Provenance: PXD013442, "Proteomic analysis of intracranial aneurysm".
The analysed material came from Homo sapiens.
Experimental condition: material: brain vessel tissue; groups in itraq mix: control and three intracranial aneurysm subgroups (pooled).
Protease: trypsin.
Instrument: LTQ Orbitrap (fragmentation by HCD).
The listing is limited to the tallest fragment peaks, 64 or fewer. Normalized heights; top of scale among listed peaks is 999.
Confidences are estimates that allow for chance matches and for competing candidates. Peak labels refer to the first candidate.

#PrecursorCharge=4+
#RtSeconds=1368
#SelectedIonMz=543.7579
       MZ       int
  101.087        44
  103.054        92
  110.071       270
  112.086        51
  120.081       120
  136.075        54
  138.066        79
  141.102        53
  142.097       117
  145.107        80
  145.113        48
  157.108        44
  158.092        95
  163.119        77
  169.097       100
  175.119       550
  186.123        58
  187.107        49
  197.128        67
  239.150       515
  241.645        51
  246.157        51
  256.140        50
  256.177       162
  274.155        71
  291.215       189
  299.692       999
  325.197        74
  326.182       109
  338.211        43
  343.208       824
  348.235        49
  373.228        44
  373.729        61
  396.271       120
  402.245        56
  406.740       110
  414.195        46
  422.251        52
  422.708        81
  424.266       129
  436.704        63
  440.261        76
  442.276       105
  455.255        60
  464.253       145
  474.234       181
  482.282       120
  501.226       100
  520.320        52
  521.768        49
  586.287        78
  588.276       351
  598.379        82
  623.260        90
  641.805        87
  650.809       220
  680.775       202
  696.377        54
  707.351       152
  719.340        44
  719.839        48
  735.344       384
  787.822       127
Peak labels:
- y1 +R, 175.119
- y2 +A, 246.157
- y3 +P, 343.208
- y5 +VR, 598.379
- y5²⁺, 299.692
- y7²⁺ +VD, 406.740
- y8²⁺ +D, 464.253
- y9²⁺ +D, 521.768
- y10²⁺ +E, 586.287
- y11²⁺ +E, 650.809
- y12²⁺ +H, 719.340
- b1 +[+144.1021]-E, 274.155
- b3 +AE, 474.234
- b4 +N, 588.276
- b5 +F, 735.344
- b6²⁺ +H, 436.704
- b7²⁺ +E, 501.226
- b9²⁺ +ED, 623.260
- b10²⁺ +D, 680.775
- b12²⁺ +VD, 787.822
- y1-H2O, 157.108
- y1-NH3, 158.092
- y3-H2O, 325.197
- y3-NH3, 326.182
- y4-NH3, 482.282
- y4-NH3²⁺, 241.645
- y6-NH3, 696.377
- y11-H2O²⁺, 641.805
- a5, 707.351
- internal PA-CO, 141.102
- internal PA, 169.097
- internal VR, 256.177
- internal VRPA, 424.266
- Imm-H, 110.071
- Imm-R-NH3, 112.086
- Imm-F, 120.081
- y12²⁺ isotope, 719.839
Possible sequences:
  [+144.1021]-EAENFHEEDDVDVRPAR [high, 99%]
Mods: an iTRAQ 4-plex tag on the N-terminus | Calculated mass: 2171.0001 Da | Intensity explained: 73% | Bonds covered: 13 of 16 | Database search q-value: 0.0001 | Source protein: Nexilin (NEXN, Q0ZGT2) | Taxon: Homo sapiens | Neutral mass: 2171.002 Da